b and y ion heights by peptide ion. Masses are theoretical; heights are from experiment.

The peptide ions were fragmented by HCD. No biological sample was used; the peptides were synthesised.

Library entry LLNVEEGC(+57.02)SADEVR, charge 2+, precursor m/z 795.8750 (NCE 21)
1151.463, 100 = y10
893.378, 84 = y8
682.791, 76 = y12²⁺
1022.421, 64 = y9
341.218, 60 = b3
440.287, 48 = b4
569.329, 28 = b5
698.372, 28 = b6
227.175, 24 = b2
676.326, 24 = y6
1250.532, 24 = y11
1364.575, 24 = y12
836.357, 20 = y7
175.119, 16 = y1
518.257, 16 = y4
274.187, 12 = y2
589.294, 12 = y5
739.333, 12 = y13²⁺
403.230, 8 = y3
755.393, 8 = b7
915.424, 8 = b8
576.235, 4 = y10²⁺
1416.631, 4 = b13

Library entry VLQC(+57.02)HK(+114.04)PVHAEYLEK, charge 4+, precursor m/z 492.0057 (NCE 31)
622.649, 100 = y14³⁺
812.899, 32 = y12²⁺
584.954, 23 = y13³⁺
681.345, 21 = y5
445.224, 20 = y7²⁺
147.113, 19 = y1
542.268, 19 = y12³⁺
543.285, 19 = y9²⁺
732.883, 19 = y11²⁺
752.383, 18 = y6
664.354, 16 = y10²⁺
889.441, 15 = y7
213.160, 9 = b2
489.253, 7 = b7²⁺
552.303, 7 = y4
1085.563, 7 = y9
788.888, 6 = b12²⁺
488.925, 5 = y11³⁺
707.356, 4 = b11²⁺

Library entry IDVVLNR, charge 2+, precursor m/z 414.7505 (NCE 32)
175.119, 100 = y1
501.314, 53 = y4
715.410, 40 = y6
600.383, 34 = y5
402.246, 20 = y3
229.118, 18 = b2
289.162, 11 = y2

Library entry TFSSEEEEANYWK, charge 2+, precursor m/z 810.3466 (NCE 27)
1371.570, 100 = y11
810.378, 79 = y6
249.123, 60 = b2
1068.463, 38 = y8
1284.538, 35 = y10
939.421, 24 = y7
1197.506, 22 = y9
333.192, 20 = y2
681.336, 17 = y5
336.155, 15 = b3
610.298, 15 = y4
496.255, 14 = y3
147.113, 10 = y1
1287.501, 4 = b11
552.230, 3 = b5
759.823, 2 = y12²⁺
1124.438, 2 = b10